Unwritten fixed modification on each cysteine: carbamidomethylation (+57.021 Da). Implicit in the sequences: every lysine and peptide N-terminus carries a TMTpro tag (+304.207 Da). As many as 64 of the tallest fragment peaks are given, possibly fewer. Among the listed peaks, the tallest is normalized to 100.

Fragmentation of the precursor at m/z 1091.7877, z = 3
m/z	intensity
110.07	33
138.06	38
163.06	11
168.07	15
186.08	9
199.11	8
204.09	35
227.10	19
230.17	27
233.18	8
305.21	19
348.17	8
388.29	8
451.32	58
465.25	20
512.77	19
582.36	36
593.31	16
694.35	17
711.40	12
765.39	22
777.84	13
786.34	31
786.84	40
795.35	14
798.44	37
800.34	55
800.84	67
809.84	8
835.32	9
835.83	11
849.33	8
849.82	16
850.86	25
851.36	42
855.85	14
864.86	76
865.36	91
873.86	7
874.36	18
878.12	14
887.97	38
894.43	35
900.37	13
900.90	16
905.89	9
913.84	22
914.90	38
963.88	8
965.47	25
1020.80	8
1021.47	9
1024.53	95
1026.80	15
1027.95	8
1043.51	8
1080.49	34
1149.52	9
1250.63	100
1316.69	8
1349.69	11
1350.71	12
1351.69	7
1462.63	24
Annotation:
| m/z | ion |
|---|---|
| 110.07 | immonium H |
| 305.21 | intact tag |
| 451.32 | y1 |
| 465.25 | b1 |
| 512.77 | y6++ |
| 582.36 | y2 |
| 593.31 | b2 |
| 694.35 | b3 |
| 711.40 | y3 |
| 765.39 | b4 |
| 798.44 | y4 |
| 849.33 | b12-H3PO4++ |
| 849.82 | b12-H3PO4++ M+1 |
| 894.43 | b5 |
| 913.84 | b13-H3PO4++ |
| 965.47 | b6 |
| 1024.53 | y6 |
| 1080.49 | b7 |
| 1149.52 | b8-H3PO4 |
| 1250.63 | y8 |
| 1349.69 | y9 |
| 1350.71 | y9 M+1 |
Possible sequences:
1. CQTAEADS(ph)ES(ph)DHEVPEPESEMK | 99%
Mods: phosphorylation on S8 and phosphorylation on S10; Molecular formula: C115[13C]14H205N29[15N]4O57P2S2; Share of listed intensity explained: 41%; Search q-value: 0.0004; Neutral mass: 3272.341 Da; Order not shown by the fragments: S8-E13, P15-E16, P17-E18

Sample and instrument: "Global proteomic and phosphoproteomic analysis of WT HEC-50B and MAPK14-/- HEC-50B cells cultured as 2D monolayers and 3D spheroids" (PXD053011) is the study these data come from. The sample derives from Homo sapiens. Experimental condition: strain: HEC-50B; material: cells; time: 12 days culture; extract: phosphopeptides (Fe-NTA enrichment); mixed conditions: wild type and MAPK14 knockout, 2D monolayer and 3D spheroid; fraction: 2. Enzyme used for proteolysis: trypsin. Data were collected with HCD fragmentation on Orbitrap Exploris 480.